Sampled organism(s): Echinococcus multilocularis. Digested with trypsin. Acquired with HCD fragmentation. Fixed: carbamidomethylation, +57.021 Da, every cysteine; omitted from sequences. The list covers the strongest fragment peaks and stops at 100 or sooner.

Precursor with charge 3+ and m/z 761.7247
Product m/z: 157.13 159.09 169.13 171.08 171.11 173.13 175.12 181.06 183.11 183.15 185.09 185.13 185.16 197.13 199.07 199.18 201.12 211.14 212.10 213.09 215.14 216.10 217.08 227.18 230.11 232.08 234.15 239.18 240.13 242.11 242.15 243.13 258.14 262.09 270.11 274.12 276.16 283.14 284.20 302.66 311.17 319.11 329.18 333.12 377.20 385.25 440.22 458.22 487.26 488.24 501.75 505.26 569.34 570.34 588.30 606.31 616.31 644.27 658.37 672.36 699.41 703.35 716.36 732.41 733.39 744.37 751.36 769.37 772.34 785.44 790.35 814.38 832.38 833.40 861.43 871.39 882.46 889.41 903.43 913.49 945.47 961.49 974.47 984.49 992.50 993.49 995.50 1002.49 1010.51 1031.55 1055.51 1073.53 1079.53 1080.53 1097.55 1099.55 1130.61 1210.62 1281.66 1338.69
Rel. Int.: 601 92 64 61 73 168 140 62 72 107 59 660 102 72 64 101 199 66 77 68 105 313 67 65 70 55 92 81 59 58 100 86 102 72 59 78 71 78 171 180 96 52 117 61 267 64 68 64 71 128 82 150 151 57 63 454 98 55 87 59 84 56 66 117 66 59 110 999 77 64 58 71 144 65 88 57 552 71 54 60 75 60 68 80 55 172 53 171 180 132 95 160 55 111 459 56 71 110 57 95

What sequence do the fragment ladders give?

Neutral precursor mass: 2282.152 Da, from m/z 761.7247 at charge 3+.

y series from the C-terminal end, starting value H2O + H+ (19.018):
y2 276.16: +257.14 = a gap that may be E + K, or R + T (this step gives no order)
y3 377.20: +101.04 = T
y4 505.26: +128.06 = Q
y5 606.31: +101.05 = T
y6 769.37: +163.06 = Y
y7 882.46: +113.09 = L/I
y8 1010.51: +128.05 = Q
y9 1097.55: +87.04 = S
y10 1210.62: +113.07 = L/I
y11 1281.66: +71.04 = A
y12 1338.69: +57.03 = G
Gap from the last y ion to MH+: 944.47 = a gap, not read here

Series: b; read from: N-terminus; start: a proton (1.007):
b2 185.13: +184.12 = a gap that may be A + L/I (this step gives no order)
b3 284.20: +99.07 = V
b4 385.25: +101.05 = T
b6 616.31: +231.06 = a gap that may be A + C(+57.02) (this step gives no order)
b7 703.35: +87.04 = S
b8 832.38: +129.03 = E
b9 945.47: +113.09 = L/I
b10 1002.49: +57.02 = G
b11 1073.53: +71.04 = A

From these steps alone: <gap 184.12>VT<gap 231.06>SELGALSQLYTQT<gap 257.14>. Mass does not tell L from I, so L stands for either.

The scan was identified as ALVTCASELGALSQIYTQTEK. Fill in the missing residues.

Gap 184.12 -> AL (184.121)
Gap 231.06 -> C[+57.0215]A (231.068)
Gap 257.14 -> EK (257.138)
Peptide mass: 2282.146 Da (calculated).

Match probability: 99%
Matched peaks: {"y2": 276.16, "y3": 377.20, "y4": 505.26, "y5": 606.31, "y6": 769.37, "y7": 882.46, "y8": 1010.51, "y9": 1097.55, "y10": 1210.62, "y11": 1281.66, "y12": 1338.69, "b2": 185.13, "b3": 284.20, "b4": 385.25, "b6": 616.31, "b7": 703.35, "b8": 832.38, "b9": 945.47, "b10": 1002.49, "b11": 1073.53, "y2-18": 258.14, "y4-18": 487.26, "y4-17": 488.24, "y5-18": 588.30, "y6-18": 751.36, "y8-18": 992.50, "y8-17": 993.49, "y9-18": 1079.53, "y9-17": 1080.53, "y16-17^2": 861.43, "b8-18": 814.38, "b10-18": 984.49, "b11-18": 1055.51, "a2": 157.13, "int. LG": 171.11, "int. VT-28": 173.13, "int. VT-18": 183.11, "int. SE-18": 199.07, "int. VT": 201.12, "int. TQ-18": 212.10, "int. EL-28": 215.14, "int. SQ": 216.10, "int. SE": 217.08, "int. TQ": 230.11, "int. CA": 232.08, "int. QI": 242.15, "int. EL": 243.13, "int. TC": 262.09, "int. LSQ-18": 311.17, "int. CAS": 319.11, "int. LSQ": 329.18, "int. TCA": 333.12}